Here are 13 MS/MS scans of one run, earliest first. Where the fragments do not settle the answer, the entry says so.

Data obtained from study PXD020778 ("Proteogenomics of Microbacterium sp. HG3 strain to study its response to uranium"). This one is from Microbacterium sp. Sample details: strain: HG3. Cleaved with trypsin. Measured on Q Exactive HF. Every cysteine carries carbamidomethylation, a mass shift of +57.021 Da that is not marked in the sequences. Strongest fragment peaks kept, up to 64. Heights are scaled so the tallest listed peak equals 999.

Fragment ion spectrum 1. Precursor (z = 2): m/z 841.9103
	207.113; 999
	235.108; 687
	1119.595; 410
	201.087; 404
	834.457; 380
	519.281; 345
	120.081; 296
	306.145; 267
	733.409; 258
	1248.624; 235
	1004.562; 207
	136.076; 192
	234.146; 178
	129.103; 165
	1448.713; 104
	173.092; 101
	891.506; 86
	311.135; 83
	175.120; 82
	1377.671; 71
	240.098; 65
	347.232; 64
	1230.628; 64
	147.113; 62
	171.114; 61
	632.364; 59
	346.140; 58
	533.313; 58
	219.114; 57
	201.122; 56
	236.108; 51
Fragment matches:
147.113,y1
234.146,y2
347.232,y3
519.281,y5
632.364,y6
733.409,y7
834.457,y8
1004.562,y10
1119.595,y11
1248.624,y12
1377.671,y13
1448.713,y14
235.108,b2
306.145,b3
129.103,y1-H2O
1230.628,y12-H2O
207.113,a2
171.114,int GL
173.092,int AE-CO
201.087,int AE
201.122,int LS
219.114,int FA
120.081,Imm-F
Sequence: SFAEEN(deam)GLTTIGDLSK (very high)

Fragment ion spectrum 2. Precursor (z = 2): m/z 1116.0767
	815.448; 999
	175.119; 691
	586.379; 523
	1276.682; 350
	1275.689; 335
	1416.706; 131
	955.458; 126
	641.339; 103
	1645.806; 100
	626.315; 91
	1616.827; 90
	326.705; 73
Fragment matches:
175.119,y1
586.379,y5
815.448,y8
1275.689,y12
626.315,b7-H2O
1276.682,y12 M+1
Sequence: IAGEVSSPVDVVFDGGDAALRR via the M+1 peak (low)

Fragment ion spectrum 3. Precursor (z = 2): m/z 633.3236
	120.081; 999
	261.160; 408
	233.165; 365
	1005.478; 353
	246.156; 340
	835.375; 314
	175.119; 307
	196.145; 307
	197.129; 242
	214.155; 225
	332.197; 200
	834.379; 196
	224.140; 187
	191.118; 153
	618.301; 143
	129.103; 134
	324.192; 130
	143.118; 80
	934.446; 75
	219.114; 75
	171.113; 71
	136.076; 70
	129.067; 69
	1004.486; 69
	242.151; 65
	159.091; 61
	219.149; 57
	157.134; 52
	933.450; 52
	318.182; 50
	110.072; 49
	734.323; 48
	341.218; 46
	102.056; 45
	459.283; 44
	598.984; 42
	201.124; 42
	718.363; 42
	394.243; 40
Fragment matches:
175.119,y1
246.156,y2
618.301,y5
834.379,y7
933.450,y8
1004.486,y9
261.160,b2
332.197,b3
233.165,a2
143.118,int AV-CO
171.113,int AV
191.118,int FA-CO
201.124,int VT
219.114,int FA
318.182,int FAV
120.081,Imm-F
159.091,Imm-W
934.446,y8 M+1
Sequence: LFAVTDWADAR via the M+1 peak (very high)

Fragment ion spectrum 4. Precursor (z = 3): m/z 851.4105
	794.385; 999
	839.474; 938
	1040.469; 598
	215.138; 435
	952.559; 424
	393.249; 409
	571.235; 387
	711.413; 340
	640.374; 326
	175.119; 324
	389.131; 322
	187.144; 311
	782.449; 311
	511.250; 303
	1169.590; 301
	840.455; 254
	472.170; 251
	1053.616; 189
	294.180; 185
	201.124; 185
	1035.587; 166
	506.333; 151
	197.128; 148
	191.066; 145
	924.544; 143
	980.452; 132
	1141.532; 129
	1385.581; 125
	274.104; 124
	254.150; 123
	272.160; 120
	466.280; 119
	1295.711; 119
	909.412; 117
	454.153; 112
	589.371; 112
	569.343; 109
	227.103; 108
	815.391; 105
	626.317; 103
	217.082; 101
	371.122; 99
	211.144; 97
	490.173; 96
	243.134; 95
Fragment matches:
511.250,y4
794.385,y6
909.412,y7
980.452,y8
274.104,b3
389.131,b4
371.122,b4-H2O
472.170,b5-H2O
571.235,b6-H2O
294.180,int VPP
393.249,int VPPV
506.333,int PPVVL
Sequence: TGDDTVPPVVLTM(ox)TQADPWSNYK via the M+1 peak (high)

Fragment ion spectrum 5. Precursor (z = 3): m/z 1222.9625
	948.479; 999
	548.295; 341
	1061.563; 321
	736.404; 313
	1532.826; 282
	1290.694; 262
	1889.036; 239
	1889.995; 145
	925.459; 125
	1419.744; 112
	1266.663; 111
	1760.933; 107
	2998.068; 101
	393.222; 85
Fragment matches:
393.222,y3
736.404,y6
948.479,y8
1061.563,y9
1290.694,y11
1419.744,y12
1532.826,y13
1760.933,y15
1889.036,y17
548.295,b6
925.459,b9
1266.663,b12
Sequence: GAGPHKDYVLLDCTHLGAEVLETKLPDITEFAR via the M+1 peak (high)

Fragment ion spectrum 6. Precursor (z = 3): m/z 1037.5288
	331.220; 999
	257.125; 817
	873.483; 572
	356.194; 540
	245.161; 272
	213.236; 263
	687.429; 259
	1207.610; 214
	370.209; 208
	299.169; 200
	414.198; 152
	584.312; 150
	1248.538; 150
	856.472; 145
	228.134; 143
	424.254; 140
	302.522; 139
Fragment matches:
331.220,y2
687.429,y5
873.483,y7
228.134,b3
356.194,b4
584.312,b6
856.472,y7-NH3
257.125,int AGQ
299.169,int GQL
370.209,int AGQL
414.198,int GQLD
Sequence: VAGQLDLGFVYVDGSTVGEITDADLKDRR via the M+1 peak (low)

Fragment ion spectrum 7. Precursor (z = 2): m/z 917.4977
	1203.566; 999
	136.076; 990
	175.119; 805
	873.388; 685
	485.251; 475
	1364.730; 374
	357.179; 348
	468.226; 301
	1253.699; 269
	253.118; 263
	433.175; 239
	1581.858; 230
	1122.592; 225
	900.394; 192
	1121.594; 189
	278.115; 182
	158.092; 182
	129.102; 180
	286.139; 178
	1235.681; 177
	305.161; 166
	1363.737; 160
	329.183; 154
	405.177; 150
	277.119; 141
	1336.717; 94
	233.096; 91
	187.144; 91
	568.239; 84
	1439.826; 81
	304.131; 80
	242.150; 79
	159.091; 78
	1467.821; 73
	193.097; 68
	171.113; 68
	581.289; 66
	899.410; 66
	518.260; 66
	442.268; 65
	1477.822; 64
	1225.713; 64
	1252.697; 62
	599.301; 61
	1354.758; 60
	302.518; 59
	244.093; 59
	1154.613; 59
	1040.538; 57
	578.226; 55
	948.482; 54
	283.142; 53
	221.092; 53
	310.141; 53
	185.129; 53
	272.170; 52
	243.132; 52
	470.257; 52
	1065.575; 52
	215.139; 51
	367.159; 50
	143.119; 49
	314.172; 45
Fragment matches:
253.118,y2
310.141,y3
367.159,y4
581.289,y6
1121.594,y11
1363.737,y13
171.113,b2
286.139,b3
357.179,b4
470.257,b5
599.301,b6
1040.538,b10
1252.697,b12
1235.681,b12-NH3
1336.717,b13-NH3
143.119,a2
329.183,a4
442.268,a5
244.093,int GDA
278.115,int GGY
314.172,int AIE
136.076,Imm-Y
1122.592,y11 M+1
1253.699,b12 M+1
1364.730,y13 M+1
Sequence: LGDAIEIGDRIVTIGGYA via the M+1 peak (low) or LGDALEIGDRIVTIGGYA via the M+1 peak (low)
Leucine and isoleucine cannot be told apart here.

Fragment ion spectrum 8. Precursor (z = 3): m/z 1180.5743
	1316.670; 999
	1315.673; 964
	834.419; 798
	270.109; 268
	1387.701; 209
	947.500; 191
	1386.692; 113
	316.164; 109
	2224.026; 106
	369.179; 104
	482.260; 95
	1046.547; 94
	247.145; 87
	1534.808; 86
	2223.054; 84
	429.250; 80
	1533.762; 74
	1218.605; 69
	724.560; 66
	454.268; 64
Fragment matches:
369.179,y7++
834.419,y8
947.500,y9
1046.547,y10
1218.605,y12
1315.673,y13
1386.692,y14
1533.762,y15
247.145,b2
2223.054,b20
316.164,b3-H2O
429.250,b4-H2O
270.109,int PGD
482.260,int PGDVL
1316.670,y13 M+1
1387.701,y14 M+1
Sequence: FVSLWSSAQERPSDDAEVFAPGDVLPVSGTSMR via the M+2 peak (high)

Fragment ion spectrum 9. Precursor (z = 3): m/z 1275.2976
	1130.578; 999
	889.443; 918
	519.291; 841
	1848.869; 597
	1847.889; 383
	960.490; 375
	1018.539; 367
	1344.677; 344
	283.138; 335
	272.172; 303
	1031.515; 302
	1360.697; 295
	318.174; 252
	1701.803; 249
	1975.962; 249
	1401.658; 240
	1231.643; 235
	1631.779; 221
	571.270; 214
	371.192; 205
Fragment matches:
272.172,y2
1018.539,y9
1231.643,y11
371.192,b3
1401.658,b12
1847.889,b16
571.270,b9-NH3++
Sequence: LQEVFQEHFGEGVEAFPVFNGTGANVTGLQSM(ox)LPR via the M+2 peak (low) or LQEVFQEHFGEGVEAFPVFN(deam)GTGANVTGLQSM(ox)LPR via the M+1 peak (very low)
Deamidation and a 13C precursor both add about 1 Da.

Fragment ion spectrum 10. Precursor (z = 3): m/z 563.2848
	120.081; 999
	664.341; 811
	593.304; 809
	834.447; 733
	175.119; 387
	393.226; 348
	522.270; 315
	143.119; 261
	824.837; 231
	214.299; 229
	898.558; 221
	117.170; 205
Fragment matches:
175.119,y1
393.226,y3
522.270,y4
593.304,y5
664.341,y6
834.447,y8
120.081,Imm-F
Sequence: FGMTMATLGLAAEFAR via the M+1 peak (high)

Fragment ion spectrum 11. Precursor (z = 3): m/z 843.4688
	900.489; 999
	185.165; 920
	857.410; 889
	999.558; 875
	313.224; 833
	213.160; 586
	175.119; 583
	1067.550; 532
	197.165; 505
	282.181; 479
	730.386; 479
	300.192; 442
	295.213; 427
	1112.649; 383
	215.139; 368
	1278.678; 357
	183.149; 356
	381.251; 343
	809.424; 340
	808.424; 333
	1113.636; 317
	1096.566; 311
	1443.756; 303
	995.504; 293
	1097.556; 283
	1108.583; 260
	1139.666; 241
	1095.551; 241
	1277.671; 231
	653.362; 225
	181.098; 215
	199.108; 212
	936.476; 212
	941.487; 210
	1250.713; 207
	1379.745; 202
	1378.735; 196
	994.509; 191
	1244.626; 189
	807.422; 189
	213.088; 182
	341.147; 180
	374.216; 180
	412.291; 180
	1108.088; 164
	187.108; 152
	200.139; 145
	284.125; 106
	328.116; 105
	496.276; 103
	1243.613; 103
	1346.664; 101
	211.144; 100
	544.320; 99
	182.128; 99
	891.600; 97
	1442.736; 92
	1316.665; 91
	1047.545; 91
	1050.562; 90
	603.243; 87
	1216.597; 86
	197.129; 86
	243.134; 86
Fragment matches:
175.119,y1
374.216,y4
544.320,y6
730.386,y8
900.489,y10
999.558,y11
1112.649,y12
1378.735,y14
200.139,b2
313.224,b3
653.362,b7
936.476,b10
1277.671,b13
182.128,b2-H2O
295.213,b3-H2O
197.129,b4-NH3++
282.181,int ALP
284.125,int PAD
341.147,int PDGA
496.276,int PADLV
1278.678,b13 M+1
1379.745,y14 M+1
Sequence: KALPDGAPADLVEHLVGIGEAVAAGR via the M+2 peak (very high)

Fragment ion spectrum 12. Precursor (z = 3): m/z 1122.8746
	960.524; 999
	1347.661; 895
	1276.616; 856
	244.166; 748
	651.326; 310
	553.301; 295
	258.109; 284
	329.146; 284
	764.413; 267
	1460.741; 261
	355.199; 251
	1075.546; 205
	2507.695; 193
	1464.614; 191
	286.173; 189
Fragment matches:
244.166,y2
651.326,y5
764.413,y6
960.524,y8
1075.546,y9
1276.616,y11
1347.661,y12
1460.741,y13
286.173,b3
355.199,y3-H2O
553.301,b6-H2O
258.109,int QE
329.146,int QEA
Sequence: VVSPSTPNDAYWM(ox)IQEAIASNDPVIFMEPK via the M+1 peak (moderate) or VVSPSTPN(deam)DAYWM(ox)IQEAIASNDPVIFMEPK (very low) or VVSPSTPNDAYW(ox)MIQEAIASNDPVIFMEPK via the M+1 peak (very low)

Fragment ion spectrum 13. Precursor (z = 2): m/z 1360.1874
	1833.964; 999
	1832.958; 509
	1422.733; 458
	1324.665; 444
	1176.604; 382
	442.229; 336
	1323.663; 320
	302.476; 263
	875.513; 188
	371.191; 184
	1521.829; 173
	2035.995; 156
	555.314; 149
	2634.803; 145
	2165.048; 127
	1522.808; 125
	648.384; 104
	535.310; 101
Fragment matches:
648.384,y6
875.513,y9
1176.604,y12
1323.663,y13
1422.733,y14
1521.829,y15
1832.958,y18
371.191,b4
442.229,b5
555.314,b6
1324.665,y13 M+1
1833.964,y18 M+1
Sequence: ALADAIESDPDVVVFGEDVGALGGVFR via the M+1 peak (high)